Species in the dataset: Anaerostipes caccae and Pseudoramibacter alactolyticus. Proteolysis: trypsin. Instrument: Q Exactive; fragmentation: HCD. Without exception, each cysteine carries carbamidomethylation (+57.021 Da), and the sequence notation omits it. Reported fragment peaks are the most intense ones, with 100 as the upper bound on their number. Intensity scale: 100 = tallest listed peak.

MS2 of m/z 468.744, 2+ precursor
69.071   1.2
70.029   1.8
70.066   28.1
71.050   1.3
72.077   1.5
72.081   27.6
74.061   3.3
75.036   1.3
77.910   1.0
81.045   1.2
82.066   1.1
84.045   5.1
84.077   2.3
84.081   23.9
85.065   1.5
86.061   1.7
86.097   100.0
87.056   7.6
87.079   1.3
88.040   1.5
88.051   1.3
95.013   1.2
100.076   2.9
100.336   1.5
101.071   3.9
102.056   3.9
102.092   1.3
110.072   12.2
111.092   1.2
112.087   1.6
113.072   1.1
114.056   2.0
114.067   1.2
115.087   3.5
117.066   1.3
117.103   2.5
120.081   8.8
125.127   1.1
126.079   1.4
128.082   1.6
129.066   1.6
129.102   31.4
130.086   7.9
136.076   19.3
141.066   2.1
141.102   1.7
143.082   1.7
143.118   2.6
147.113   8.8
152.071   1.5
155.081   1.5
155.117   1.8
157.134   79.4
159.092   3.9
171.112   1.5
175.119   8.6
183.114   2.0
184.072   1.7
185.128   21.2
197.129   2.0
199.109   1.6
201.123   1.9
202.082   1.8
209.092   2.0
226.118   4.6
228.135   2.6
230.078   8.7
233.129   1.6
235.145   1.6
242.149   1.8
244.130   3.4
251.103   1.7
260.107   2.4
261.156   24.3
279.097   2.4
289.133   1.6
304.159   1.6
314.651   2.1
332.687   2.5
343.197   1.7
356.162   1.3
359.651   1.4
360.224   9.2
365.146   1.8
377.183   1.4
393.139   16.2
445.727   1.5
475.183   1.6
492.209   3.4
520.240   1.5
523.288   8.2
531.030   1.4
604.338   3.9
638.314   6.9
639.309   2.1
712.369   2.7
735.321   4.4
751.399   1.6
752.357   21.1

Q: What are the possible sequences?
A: ALNDYVNK [0.99]

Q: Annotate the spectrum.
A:
72.081 → imm V
84.081 → imm K-NH3
86.097 → imm L/I
87.056 → imm N
88.040 → imm D
129.102 → y1-H2O
130.086 → y1-NH3
136.076 → imm Y
147.113 → y1
157.134 → a2
185.128 → b2
202.082 → int ND-CO
228.135 → int LN
230.078 → int ND
244.130 → y2-NH3
251.103 → int DY-CO
261.156 → y2
279.097 → int DY
343.197 → y3-NH3
360.224 → y3
377.183 → int YVN
393.139 → int NDY
492.209 → int NDYV
523.288 → y4
638.314 → y5
752.357 → y6